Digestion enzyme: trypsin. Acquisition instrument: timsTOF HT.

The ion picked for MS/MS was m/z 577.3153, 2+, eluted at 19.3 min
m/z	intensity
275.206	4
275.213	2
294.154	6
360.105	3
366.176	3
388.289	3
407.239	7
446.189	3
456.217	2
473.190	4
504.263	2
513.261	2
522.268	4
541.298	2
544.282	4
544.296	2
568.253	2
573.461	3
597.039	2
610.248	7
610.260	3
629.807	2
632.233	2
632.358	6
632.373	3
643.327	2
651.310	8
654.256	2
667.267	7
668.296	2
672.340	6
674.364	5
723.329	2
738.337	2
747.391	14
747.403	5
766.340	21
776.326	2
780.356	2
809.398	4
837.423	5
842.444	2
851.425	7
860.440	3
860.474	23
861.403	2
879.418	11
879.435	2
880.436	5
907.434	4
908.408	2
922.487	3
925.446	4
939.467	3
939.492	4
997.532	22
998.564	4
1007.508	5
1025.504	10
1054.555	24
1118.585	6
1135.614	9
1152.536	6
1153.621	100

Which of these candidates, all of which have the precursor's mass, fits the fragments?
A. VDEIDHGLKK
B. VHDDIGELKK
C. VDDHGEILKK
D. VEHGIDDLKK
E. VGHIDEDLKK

Choice E, VGHIDEDLKK.

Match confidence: high, 99%
Peak annotations: y2 (275.21); y3 (388.29); y5 (632.36); y6 (747.39); y7 (860.47); y8 (997.53); y9 (1054.56); b3 (294.15); b4 (407.24); b5 (522.27); b6 (651.31); b7 (766.34); b8 (879.42); b9 (1007.51); b9²⁺ (504.26); b8-H2O (861.40); a7 (738.34); a8 (851.43); precursor (1153.62); int(DED) (360.11); int(HID) (366.18); int(IDED) (473.19)